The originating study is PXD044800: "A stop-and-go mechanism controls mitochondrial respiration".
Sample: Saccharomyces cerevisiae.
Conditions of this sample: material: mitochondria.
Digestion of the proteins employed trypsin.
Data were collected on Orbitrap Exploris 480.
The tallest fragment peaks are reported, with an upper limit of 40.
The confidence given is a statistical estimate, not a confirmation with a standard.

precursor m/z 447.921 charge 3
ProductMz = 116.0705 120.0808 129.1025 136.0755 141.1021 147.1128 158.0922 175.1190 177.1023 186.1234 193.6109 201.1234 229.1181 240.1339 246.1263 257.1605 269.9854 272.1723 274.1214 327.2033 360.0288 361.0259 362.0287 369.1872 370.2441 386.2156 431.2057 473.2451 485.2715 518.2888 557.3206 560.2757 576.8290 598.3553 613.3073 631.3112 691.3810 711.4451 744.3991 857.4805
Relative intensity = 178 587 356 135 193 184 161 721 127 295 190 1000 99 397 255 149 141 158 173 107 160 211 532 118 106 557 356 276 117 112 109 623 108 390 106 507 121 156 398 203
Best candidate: DIAK[Carbamidomethyl]ILASSPNR, probability 75%; else something else, probability 25%
Neutral mass: 1340.741 Da
Peak labels:
| m/z | ion |
|---|---|
| 158.09 | y1-NH3 |
| 175.12 | y1 |
| 193.61 | y3^2 |
| 201.12 | a2 |
| 229.12 | b2 |
| 257.16 | int AK[Carbamidomethyl] |
| 369.19 | y3-NH3 |
| 370.24 | int IAK[Carbamidomethyl] |
| 386.22 | y3 |
| 473.25 | y4 |
| 485.27 | b4 |
| 518.29 | b10-H2O^2 |
| 557.32 | y10^2 |
| 560.28 | y5 |
| 598.36 | b5 |
| 613.31 | y6-H2O |
| 631.31 | y6 |
| 711.45 | b6 |
| 744.40 | y7 |
| 857.48 | y8 |